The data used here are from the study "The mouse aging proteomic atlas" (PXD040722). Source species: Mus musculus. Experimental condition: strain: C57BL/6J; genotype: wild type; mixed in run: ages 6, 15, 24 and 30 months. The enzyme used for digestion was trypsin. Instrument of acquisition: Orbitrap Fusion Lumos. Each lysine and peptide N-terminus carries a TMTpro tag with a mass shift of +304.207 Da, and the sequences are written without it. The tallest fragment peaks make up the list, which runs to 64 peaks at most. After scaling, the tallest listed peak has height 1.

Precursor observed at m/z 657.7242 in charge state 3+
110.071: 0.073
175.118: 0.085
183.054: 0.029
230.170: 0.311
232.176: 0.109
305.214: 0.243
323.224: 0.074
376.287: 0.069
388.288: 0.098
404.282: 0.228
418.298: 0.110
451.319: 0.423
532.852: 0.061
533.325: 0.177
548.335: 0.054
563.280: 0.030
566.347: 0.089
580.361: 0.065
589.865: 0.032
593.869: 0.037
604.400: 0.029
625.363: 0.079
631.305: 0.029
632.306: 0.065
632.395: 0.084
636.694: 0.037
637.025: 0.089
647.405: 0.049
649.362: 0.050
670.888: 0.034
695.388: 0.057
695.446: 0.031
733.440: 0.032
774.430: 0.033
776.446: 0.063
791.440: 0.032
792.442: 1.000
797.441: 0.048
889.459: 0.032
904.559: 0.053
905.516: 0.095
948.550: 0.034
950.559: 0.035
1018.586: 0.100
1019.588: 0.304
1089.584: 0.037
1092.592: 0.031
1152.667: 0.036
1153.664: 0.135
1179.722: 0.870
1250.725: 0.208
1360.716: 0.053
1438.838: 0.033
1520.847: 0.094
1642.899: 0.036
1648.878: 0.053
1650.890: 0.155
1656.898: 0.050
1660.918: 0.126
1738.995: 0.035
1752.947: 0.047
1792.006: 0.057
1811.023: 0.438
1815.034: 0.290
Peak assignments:
ion	m/z
y1	451.319
y2	566.347
y3	695.388
y4	792.442
y7	1438.838
b1	404.282
b2	533.325
b3	632.395
b4++	532.852
b5	1179.722
b8	1520.847
y2-H2O	548.335
y4-H2O	774.430
y5-H2O	889.459
a1	376.287
a3	604.400
internal VKD	647.405
internal EVKD	776.446
intact tag	305.214
Candidate: VEVKDPEDK
Assignment confidence: 0.99
Modifications: only the fixed ones | Chemical formula: C69[13C]21H150N14[15N]6O27 | Calculated mass: 1970.1506 Da | Mass error: +0.1 ppm | Intensity explained: 48% | Bond coverage: 8 of 8 | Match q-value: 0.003 | Source protein: Transmembrane emp24 domain-containing protein 9 (Tmed9, Q99KF1) | Position in protein: 87-95 | Taxon: Mus musculus | Cleavage: one end was not made by the enzyme